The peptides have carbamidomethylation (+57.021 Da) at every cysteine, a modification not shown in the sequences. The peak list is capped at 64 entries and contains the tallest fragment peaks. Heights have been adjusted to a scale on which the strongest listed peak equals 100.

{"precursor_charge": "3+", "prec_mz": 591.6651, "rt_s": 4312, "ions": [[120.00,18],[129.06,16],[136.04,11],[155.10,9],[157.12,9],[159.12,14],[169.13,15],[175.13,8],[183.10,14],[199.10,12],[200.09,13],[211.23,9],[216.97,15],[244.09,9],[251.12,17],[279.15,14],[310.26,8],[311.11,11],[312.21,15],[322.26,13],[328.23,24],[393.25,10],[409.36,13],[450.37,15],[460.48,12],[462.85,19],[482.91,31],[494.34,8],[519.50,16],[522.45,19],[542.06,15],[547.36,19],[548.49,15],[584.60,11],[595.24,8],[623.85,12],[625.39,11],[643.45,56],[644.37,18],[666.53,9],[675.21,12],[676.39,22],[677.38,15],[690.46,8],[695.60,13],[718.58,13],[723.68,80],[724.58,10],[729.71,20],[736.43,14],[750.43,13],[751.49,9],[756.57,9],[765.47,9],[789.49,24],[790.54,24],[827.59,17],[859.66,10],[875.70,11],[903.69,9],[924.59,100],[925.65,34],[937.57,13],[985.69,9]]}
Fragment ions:
175.13,y1
310.26,b3-H2O
322.26,y2
328.23,b3
409.36,y3
462.85,y8²⁺
482.91,y13³⁺
494.34,a5
519.50,y9²⁺
522.45,b5
625.39,y5-H2O
643.45,y5
644.37,y5 iso1
675.21,y12²⁺
723.68,y13²⁺
736.43,b7
756.57,y6
827.59,y7
924.59,y8
925.65,y8 iso1
Suggested sequence: QAQPPTLLPALPHSFR
Certainty: firm
Calculated mass: 1771.9733 Da
Intensity explained: 47%
Cleavages seen: 11 of 15
Source protein: Transmembrane protein (TGME49_232260, A0A125YGI5)
Residues: 110-125
Neutral mass: 1771.973 Da
Residues whose order the peaks leave open: Q1-Q3, T6-L7, P12-H13

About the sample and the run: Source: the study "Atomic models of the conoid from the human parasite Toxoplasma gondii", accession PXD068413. Biological source: Toxoplasma gondii. Digestion: trypsin. The mass spectrometer used for acquisition was Orbitrap Eclipse. Fragments were measured at unit resolution, so match them within 0.5 m/z.